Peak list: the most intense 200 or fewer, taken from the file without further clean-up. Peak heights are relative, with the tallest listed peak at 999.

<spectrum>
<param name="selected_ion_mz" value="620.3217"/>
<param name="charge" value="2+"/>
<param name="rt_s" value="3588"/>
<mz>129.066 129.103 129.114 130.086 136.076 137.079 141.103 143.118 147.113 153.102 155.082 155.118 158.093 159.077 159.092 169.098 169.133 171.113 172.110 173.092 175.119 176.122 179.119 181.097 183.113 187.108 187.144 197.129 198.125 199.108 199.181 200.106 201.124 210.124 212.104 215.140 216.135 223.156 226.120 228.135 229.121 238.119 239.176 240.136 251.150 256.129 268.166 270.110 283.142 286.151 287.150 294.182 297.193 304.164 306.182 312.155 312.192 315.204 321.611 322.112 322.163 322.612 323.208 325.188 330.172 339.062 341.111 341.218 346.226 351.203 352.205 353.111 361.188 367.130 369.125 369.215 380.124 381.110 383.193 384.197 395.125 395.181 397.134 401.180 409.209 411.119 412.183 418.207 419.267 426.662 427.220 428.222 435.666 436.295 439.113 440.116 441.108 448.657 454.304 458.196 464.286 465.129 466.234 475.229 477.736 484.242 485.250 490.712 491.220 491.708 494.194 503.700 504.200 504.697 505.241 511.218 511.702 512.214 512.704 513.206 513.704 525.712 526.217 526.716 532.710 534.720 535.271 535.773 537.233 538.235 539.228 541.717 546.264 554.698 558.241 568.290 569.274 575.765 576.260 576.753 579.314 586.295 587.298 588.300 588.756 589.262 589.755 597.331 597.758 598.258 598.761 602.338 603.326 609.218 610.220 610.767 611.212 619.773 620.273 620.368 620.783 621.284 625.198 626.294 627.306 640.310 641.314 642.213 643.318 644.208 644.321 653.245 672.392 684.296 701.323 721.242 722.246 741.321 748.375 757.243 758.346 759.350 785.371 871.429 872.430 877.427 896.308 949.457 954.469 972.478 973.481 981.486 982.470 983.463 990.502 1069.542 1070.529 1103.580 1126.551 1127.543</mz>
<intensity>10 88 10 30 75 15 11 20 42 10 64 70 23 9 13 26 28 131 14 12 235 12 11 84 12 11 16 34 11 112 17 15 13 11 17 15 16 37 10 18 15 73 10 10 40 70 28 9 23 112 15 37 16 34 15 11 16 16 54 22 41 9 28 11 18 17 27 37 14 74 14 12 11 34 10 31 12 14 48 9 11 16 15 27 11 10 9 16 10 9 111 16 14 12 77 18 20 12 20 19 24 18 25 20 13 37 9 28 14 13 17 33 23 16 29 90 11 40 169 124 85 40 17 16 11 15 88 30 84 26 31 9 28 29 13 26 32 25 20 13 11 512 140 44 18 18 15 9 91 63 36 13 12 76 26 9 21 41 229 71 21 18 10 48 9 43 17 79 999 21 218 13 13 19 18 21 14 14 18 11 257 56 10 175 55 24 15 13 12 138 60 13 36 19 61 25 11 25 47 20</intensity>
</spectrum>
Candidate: LGPTLD[Carbamidomethyl]PANER (confidence 0.40); or LGPTLDPANE[Carbamidomethyl]R (confidence 0.15); or something else (confidence 0.45)
Observed mass: 1238.629 Da
Matched peaks (top candidate):
* 129.114 = Imm-R
* 143.118 = a2
* 153.102 = b2-H2O
* 158.093 = y1-NH3
* 171.113 = b2
* 175.119 = y1
* 176.122 = y1 isotope
* 238.119 = int(GPT-H2O)
* 256.129 = int(GPT)
* 268.166 = b3
* 283.142 = int(PAN)
* 286.151 = y2-H2O
* 294.182 = int(PTL-H2O)
* 304.164 = y2
* 312.192 = int(PTL)
* 341.218 = a4
* 351.203 = b4-H2O
* 352.205 = b4-H2O isotope
* 369.215 = b4
* 383.193 = int(LD[Carbamidomethyl]P)
* 384.197 = int(LD[Carbamidomethyl]P) isotope
* 401.180 = y3-NH3
* 412.183 = int(PANE)
* 418.207 = y3
* 427.220 = y7-H2O++
* 464.286 = b5-H2O
* 477.736 = y8-H2O++
* 484.242 = int(PTLD[Carbamidomethyl])
* 485.250 = int(PTLD[Carbamidomethyl]) isotope
* 535.271 = y9++
* 535.773 = y9++ isotope
* 568.290 = y5-H2O
* 569.274 = y5-NH3
* 586.295 = y5
* 587.298 = y5 isotope
* 588.300 = y5 2nd isotope
* 741.321 = y6-NH3
* 758.346 = y6
* 759.350 = y6 isotope
* 871.429 = y7
* 872.430 = y7 isotope
* 954.469 = y8-H2O
* 972.478 = y8
* 973.481 = y8 isotope
* 1069.542 = y9
* 1126.551 = y10

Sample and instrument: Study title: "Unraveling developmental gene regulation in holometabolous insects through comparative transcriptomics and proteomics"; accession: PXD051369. Sample species: Bombyx mori. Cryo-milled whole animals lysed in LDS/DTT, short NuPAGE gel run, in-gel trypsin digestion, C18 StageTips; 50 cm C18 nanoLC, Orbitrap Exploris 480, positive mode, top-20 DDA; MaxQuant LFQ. The sample: material: whole animal; time: egg, freshly laid (white); stage: egg. Peptides were generated by digestion with trypsin. Spectra from Orbitrap Exploris 480, fragmentation method HCD.